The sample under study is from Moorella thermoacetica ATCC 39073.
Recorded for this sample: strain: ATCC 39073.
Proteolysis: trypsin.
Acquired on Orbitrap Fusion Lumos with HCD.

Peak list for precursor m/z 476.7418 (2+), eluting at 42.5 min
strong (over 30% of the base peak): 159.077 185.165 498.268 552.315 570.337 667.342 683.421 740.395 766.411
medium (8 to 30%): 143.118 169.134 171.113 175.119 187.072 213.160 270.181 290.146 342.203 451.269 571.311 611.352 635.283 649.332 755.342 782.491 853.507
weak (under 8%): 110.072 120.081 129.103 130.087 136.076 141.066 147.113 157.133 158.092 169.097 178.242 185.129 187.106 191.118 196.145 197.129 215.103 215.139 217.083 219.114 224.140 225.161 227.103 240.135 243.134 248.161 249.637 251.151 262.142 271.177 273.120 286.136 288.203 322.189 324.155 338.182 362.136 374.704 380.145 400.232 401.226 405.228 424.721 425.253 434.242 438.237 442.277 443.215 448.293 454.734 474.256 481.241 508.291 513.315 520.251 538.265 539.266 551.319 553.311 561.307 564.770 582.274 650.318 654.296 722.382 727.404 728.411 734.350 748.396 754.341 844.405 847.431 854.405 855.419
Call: DAVDTYIR [very high]
Elemental formula: C41H65N11O15
Matched intensity: 36%
Cleavages seen: 6 of 7
Precursor neutral mass: 951.469 Da
Ions assigned: y1 at 175.12, y2 at 288.20, y3 at 451.27, y4 at 552.32, y5 at 667.34, y6 at 766.41, b2 at 187.07, y1-NH3 at 158.09, y2-NH3 at 271.18, y3-NH3 at 434.24, y5-H2O at 649.33, y5-NH3 at 650.32, y6-H2O at 748.40, y6-H2O 2+ at 374.70, a2 at 159.08, int(DTY-H2O) at 362.14, int(DTY) at 380.15, imm(Y) at 136.08
Probably mixed in: VAVLGAGPIR, 2+, precursor 476.80. Ions: b2 at 171.11, b3 at 270.18, y4 at 442.28, y5 at 513.32, y6 at 570.34, y7 at 683.42, y8 at 782.49